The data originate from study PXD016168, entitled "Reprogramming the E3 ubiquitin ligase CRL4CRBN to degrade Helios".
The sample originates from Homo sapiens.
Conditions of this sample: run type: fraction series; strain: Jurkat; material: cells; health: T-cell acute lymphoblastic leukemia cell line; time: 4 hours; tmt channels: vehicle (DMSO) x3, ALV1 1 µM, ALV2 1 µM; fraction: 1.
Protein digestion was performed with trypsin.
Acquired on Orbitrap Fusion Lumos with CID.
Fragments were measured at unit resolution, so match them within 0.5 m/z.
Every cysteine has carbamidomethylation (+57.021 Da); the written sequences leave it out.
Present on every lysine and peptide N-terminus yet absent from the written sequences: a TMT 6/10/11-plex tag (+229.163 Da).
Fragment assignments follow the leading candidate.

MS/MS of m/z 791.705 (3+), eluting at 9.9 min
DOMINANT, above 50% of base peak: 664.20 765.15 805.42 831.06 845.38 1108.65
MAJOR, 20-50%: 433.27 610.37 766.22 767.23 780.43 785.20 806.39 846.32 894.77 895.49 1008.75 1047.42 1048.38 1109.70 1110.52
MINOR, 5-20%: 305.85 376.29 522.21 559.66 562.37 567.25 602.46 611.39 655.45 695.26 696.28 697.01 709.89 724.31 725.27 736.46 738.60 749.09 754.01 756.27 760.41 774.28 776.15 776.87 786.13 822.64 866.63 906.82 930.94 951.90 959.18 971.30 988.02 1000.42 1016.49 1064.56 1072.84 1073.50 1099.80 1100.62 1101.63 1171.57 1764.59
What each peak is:
  376.29 y1 +K
  433.27 y2 +G
  562.37 y3 +E
  805.42 y5 +NE
  664.20 y9^2+
  765.15 y11^2+ +SD
  822.64 y12^2+ +D
  951.90 y15^2+ +GSN
  1008.75 y16^2+ +N
  845.38 b6
  1047.42 b8 +SD
  602.46 b9^2+ +R
  785.20 b12^2+ +YSD
  906.82 b14^2+ +NE
  971.30 b15^2+ +E
  1000.42 y16-NH3^2+
  806.39 y5 M+1
  846.32 b6 M+1
  1048.38 b8 M+1
Best candidate: QNGSNDSDRYSDNEEGK (confidence 0.99)
PTMs: only the fixed ones
Molecular formula: C89[13C]8H151N27[15N]2O40
Theoretical neutral mass: 2372.0882 Da
Matched intensity: 44%
Bonds covered: 10 of 16
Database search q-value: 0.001
Taxon: Homo sapiens
Neutral mass: 2372.093 Da